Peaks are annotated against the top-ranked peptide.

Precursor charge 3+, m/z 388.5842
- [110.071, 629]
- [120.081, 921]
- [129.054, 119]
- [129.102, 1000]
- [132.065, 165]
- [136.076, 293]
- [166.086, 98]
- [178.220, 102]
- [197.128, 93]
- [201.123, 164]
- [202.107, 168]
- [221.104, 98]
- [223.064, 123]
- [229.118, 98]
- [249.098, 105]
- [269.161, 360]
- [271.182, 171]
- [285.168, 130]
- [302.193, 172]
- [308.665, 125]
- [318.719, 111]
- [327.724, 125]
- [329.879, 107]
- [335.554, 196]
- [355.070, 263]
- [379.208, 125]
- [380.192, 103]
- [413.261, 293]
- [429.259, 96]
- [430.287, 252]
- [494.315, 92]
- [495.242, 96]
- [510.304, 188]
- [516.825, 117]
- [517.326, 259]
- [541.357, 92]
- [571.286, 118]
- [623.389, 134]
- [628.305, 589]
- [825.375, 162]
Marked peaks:
y2+: 269.161
y4+: 510.304
y5+: 623.389
b2+: 285.168
b3+: 413.261
b4+: 541.357
b4++: 271.182
b5++: 327.724
b8++: 516.825
y3-H2O+: 379.208
y3-NH3+: 380.192
b5-H2O++: 318.719
Imm-H: 110.071
Leading candidate: RQKKLLQHL (confidence 99%)
Mods: none; Precursor error: +0.8 ppm; Cleavages seen: 6 of 8; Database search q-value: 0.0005; Source protein: Caspase-10 (CASP10, Q92851); Position in protein: 87-95; Species: Homo sapiens; Measured neutral mass: 1162.731 Da; Order taken from the database: R1-Q2, L6-Q7

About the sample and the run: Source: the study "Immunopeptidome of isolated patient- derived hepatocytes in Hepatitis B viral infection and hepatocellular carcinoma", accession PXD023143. Species: Homo sapiens. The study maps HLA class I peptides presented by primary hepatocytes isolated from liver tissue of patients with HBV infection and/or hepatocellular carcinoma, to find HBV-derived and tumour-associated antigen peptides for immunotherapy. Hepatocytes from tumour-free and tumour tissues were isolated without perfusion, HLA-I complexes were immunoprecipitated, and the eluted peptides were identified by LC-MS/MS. Recorded for this sample: extract: HLA-I bound peptides (immunoprecipitation). Digestion: none; peptides measured without protease treatment. Spectra were acquired by HCD fragmentation; the instrument was Orbitrap Fusion Lumos.